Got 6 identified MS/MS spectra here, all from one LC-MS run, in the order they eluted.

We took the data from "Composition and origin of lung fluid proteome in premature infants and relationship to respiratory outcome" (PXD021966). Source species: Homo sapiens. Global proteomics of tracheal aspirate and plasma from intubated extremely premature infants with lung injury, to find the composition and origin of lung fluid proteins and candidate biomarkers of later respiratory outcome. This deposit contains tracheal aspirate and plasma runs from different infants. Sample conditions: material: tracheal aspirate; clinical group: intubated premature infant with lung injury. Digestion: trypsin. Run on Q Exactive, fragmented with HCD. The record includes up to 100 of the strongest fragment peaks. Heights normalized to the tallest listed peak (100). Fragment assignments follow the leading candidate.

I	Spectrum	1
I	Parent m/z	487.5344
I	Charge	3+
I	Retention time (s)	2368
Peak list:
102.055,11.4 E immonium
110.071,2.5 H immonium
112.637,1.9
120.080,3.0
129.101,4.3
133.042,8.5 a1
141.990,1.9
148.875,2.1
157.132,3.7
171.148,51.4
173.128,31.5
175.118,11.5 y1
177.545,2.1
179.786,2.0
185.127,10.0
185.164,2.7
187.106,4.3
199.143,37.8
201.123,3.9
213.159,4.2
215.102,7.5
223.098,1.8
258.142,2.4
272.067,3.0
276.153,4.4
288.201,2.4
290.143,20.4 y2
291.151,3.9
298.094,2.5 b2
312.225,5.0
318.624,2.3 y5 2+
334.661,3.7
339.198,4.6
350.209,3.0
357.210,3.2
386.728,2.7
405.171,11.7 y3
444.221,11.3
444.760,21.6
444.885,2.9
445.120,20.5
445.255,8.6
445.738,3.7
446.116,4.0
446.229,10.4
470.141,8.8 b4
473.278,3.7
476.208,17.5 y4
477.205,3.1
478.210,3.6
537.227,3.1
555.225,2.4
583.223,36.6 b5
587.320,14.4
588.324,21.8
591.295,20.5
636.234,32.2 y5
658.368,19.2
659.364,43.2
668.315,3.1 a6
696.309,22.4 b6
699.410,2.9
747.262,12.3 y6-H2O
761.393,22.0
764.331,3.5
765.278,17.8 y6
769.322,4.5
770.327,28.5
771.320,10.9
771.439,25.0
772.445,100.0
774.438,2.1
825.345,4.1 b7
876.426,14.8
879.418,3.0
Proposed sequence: C[Carbamidomethyl]HGDLLEC[Carbamidomethyl]ADDR
Certainty: 0.99
Share of listed intensity explained: 26%
Backbone bonds with an ion: 9 of 11

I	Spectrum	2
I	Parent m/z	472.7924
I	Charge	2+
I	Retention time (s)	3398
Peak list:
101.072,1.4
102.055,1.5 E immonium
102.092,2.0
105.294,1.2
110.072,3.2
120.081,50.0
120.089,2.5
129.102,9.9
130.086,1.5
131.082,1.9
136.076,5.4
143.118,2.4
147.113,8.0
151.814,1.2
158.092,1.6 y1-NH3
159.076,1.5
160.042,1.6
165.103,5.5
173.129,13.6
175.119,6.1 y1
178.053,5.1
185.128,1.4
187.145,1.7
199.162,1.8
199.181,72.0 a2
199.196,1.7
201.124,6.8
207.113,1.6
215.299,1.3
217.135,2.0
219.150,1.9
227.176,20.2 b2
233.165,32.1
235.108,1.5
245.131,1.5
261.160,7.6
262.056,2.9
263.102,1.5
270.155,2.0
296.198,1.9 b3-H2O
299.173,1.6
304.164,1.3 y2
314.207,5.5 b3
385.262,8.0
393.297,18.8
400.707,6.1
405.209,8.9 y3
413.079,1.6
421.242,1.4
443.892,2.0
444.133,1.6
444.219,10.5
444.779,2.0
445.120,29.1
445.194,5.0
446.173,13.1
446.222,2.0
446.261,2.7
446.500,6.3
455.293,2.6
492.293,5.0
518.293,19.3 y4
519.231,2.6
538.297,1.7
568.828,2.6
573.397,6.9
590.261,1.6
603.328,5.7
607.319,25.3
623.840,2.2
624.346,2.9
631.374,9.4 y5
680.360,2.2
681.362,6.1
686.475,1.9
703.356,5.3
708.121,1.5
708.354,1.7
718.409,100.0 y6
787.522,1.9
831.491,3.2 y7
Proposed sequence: LISILTER
Certainty: 0.99
Share of listed intensity explained: 40%
Backbone bonds with an ion: 7 of 7
Protein: Annexin A3 (ANXA3, P12429)
Location: 41-48

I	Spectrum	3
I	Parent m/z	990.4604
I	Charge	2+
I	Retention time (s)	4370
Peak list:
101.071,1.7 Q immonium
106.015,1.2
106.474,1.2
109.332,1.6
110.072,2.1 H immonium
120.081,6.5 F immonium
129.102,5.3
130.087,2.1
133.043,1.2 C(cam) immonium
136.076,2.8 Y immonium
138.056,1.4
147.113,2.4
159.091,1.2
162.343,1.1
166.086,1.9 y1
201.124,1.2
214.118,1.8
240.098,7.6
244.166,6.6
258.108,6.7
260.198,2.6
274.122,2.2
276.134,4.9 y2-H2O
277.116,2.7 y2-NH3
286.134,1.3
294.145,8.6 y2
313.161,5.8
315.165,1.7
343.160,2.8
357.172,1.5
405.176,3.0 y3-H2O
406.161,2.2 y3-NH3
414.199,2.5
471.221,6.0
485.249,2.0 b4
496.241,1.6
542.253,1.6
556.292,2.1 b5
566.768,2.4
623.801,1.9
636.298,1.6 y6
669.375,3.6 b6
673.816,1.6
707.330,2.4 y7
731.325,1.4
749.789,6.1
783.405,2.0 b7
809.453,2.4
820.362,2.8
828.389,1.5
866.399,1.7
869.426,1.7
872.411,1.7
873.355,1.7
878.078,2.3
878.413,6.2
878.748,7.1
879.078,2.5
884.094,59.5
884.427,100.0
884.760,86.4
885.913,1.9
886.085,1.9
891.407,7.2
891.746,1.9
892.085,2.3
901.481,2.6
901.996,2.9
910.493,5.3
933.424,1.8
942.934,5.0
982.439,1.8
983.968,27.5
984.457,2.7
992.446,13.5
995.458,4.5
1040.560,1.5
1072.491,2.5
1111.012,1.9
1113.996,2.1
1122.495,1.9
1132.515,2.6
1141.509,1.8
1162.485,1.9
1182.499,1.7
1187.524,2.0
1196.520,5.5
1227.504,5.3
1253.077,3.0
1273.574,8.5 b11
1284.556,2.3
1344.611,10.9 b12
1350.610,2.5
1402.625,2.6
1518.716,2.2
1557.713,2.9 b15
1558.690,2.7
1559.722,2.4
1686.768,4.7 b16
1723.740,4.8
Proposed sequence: AIHYALNC[Carbamidomethyl]C[Carbamidomethyl]GLAGGVEQF
Certainty: 0.90
Share of listed intensity explained: 14%
Backbone bonds with an ion: 9 of 17
Protein: CD9 antigen (CD9, P21926)
Location: 145-162

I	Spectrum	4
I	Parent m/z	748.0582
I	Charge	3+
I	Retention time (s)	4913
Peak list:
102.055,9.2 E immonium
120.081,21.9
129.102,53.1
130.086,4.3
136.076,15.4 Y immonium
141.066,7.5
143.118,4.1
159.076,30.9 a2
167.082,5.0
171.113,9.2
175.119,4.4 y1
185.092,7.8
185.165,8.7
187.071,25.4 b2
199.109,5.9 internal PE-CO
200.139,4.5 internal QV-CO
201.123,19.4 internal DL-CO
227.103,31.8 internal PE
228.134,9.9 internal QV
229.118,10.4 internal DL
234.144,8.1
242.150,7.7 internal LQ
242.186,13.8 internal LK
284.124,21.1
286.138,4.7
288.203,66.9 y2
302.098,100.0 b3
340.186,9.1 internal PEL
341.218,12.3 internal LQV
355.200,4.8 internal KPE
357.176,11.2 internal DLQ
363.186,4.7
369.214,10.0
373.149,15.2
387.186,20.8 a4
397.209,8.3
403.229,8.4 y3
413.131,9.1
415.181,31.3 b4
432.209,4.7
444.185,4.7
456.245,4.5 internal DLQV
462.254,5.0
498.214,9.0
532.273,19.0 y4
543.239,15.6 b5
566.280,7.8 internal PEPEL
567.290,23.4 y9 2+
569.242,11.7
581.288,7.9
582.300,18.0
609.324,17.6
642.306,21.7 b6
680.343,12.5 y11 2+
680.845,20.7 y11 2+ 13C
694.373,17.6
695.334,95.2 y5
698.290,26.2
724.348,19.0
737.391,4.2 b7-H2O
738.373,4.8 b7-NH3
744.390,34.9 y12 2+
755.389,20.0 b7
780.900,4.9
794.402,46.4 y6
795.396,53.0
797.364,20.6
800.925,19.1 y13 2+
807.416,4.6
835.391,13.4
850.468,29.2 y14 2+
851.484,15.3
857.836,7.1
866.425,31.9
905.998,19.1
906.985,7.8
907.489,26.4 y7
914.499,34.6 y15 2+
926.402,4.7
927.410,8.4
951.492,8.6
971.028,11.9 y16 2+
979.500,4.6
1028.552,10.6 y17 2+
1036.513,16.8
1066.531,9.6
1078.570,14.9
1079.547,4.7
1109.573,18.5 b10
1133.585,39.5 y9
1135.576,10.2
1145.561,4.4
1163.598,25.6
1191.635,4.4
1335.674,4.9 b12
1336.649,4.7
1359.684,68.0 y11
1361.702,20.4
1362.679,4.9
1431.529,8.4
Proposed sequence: N[Deamidated]ADLQVLKPEPELVYEDLR
Certainty: 0.98
Share of listed intensity explained: 61%
Backbone bonds with an ion: 15 of 18
Protein: Polymeric immunoglobulin receptor (PIGR, P01833)
Location: 232-250

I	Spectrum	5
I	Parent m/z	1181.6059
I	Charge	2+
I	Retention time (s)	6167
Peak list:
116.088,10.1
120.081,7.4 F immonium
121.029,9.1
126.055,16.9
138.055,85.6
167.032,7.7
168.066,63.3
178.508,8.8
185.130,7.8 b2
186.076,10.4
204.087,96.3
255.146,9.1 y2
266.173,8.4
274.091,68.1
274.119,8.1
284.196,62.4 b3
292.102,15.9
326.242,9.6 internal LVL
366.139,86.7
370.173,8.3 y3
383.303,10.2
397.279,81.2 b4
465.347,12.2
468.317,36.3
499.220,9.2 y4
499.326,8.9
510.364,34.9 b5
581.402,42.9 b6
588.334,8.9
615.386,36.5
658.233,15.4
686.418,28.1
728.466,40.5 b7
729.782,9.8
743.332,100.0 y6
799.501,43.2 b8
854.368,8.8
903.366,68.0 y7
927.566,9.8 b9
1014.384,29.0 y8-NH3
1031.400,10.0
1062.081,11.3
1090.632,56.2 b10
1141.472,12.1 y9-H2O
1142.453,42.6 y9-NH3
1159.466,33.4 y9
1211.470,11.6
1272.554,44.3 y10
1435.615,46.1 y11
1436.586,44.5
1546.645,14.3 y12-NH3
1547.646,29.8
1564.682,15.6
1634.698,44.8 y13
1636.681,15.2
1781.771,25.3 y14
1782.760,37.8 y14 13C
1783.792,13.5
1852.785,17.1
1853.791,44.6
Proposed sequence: ALVLIAFAQYLQQC[Carbamidomethyl]PFEDHV
Certainty: 0.99
Share of listed intensity explained: 51%
Backbone bonds with an ion: 15 of 19
Protein: Albumin (ALB, P02768)
Location: 45-64

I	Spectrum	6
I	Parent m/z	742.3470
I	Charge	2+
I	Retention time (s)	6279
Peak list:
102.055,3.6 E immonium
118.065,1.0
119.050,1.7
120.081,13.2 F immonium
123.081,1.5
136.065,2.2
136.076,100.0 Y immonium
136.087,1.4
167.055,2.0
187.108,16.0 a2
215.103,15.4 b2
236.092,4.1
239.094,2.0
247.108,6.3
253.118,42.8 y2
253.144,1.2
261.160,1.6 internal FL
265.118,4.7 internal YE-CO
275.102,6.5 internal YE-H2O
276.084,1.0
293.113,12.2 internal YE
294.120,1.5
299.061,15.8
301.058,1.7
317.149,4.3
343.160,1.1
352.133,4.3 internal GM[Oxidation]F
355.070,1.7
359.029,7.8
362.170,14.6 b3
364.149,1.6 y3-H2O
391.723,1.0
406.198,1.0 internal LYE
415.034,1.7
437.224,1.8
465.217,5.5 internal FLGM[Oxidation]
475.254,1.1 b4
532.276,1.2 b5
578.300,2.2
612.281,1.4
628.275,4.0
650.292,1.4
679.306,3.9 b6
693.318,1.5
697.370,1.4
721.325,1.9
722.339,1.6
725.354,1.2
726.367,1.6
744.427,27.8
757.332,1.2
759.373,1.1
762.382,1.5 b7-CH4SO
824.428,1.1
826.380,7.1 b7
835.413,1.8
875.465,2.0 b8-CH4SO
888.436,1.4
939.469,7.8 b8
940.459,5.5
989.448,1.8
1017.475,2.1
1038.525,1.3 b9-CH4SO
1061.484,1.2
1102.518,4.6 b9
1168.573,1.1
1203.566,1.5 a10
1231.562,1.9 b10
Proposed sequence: DVFLGM[Oxidation]FLYEYA
Certainty: 0.99
Share of listed intensity explained: 69%
Backbone bonds with an ion: 9 of 11
Protein: Albumin (ALB, P02768)
Location: 348-359